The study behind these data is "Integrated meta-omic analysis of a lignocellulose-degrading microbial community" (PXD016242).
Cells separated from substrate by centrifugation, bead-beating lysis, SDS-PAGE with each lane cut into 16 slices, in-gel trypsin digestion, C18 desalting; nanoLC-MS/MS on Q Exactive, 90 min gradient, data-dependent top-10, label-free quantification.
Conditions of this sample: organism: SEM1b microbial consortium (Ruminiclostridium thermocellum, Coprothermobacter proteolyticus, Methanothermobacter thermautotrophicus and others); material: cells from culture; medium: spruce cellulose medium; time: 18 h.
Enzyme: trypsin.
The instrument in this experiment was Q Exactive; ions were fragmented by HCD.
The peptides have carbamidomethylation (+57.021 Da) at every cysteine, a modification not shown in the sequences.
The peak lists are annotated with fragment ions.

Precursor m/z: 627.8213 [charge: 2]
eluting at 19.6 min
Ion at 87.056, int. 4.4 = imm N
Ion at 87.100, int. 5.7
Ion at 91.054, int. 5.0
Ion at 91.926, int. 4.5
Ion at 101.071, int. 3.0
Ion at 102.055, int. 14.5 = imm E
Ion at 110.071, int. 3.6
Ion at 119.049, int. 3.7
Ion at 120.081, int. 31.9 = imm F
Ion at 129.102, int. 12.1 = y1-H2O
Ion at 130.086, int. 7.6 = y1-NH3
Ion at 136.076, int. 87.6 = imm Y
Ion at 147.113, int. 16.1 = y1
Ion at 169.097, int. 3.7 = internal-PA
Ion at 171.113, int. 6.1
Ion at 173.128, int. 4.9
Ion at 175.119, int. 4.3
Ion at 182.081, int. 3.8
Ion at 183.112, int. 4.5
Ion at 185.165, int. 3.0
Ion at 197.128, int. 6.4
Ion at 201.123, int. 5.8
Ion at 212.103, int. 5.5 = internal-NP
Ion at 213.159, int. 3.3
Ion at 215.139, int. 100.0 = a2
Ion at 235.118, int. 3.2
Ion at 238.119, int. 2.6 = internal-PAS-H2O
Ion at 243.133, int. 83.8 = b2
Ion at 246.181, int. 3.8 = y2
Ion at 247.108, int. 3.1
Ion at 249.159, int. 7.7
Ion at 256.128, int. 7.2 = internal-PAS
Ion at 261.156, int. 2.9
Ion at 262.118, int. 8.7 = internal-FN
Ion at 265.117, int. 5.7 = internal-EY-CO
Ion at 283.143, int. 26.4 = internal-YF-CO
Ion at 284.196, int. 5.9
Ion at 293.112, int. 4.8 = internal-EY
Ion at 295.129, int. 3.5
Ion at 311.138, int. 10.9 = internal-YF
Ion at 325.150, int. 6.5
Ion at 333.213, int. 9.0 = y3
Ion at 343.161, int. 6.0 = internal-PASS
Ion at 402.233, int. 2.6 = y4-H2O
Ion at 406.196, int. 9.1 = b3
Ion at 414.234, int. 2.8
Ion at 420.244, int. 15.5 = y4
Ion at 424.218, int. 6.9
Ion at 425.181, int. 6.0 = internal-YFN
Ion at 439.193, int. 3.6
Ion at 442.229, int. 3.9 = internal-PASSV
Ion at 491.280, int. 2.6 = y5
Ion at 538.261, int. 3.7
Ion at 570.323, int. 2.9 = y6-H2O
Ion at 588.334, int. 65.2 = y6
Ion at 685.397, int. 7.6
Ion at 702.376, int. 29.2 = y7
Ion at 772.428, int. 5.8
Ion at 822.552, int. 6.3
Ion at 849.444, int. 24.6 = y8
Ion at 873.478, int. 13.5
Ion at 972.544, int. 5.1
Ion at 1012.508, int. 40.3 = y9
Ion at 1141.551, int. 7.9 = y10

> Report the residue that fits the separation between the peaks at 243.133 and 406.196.
The gap is 163.063, which matches tyrosine (Y), residue mass 163.063.

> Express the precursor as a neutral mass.
1253.628 Da [(m/z − 1.00728) × 2].

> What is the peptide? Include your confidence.
1. LEYFNPASSVK | almost certain

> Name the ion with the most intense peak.
The ion observed at m/z 215.139 is a2. It represents the first 2 residues (LE), charge 1+, minus CO.

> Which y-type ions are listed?
y1, y2, y3, y4, y5, y6, y7, y8, y9 and y10.

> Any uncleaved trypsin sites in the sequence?
Count: 0.